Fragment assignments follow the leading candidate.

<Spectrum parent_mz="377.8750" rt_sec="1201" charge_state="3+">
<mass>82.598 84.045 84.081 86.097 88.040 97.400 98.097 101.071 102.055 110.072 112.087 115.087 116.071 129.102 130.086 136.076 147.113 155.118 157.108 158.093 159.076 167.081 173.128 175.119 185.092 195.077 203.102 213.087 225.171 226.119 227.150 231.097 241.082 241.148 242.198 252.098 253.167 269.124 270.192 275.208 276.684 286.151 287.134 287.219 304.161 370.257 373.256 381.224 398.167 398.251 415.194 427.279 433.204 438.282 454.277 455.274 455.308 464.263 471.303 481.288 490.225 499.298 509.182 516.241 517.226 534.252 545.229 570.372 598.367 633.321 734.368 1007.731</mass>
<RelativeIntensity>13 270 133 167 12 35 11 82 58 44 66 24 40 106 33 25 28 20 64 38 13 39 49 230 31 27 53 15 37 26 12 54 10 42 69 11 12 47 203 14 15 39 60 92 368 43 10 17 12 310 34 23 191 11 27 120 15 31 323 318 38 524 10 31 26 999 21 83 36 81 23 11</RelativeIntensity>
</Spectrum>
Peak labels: 84.045: Imm-E-H2O, 86.097: Imm-L/I, 101.071: Imm-Q, 102.055: Imm-E, 112.087: Imm-R-NH3, 157.108: y1-H2O, 158.093: y1-NH3, 175.119: y1, 203.102: internal TE-CO, 213.087: internal TE-H2O, 231.097: internal TE, 241.148: b4-H2O^2, 242.198: a2, 253.167: b2-NH3, 270.192: b2, 286.151: y2-H2O, 287.134: y2-NH3, 304.161: y2, 370.257: a3, 381.224: b3-NH3, 398.251: b3, 415.194: y3-H2O, 433.204: y3, 471.303: a4, 481.288: b4-H2O, 499.298: b4, 516.241: y4-H2O, 517.226: y4-NH3, 534.252: y4, 570.372: a5, 598.367: b5, 633.321: y5, 734.368: y6
What it could be:
* RIQTVTEER (99%)
Modified residues: none; Chemical formula: C46H82N16O17; Monoisotopic mass: 1130.6044 Da; Mass error: -1.1 ppm; Cleavages seen: 7 of 8; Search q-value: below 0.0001; Residues whose order the peaks leave open: R1-I2

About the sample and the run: The material is from Schistosoma mansoni. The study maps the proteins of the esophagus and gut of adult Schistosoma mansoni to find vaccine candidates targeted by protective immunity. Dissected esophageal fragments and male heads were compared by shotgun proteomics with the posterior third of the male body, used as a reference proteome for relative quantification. Conditions of this sample: material: esophageal fragment; time: adult, 45 days after mouse infection. Enzymatic digestion was performed using trypsin.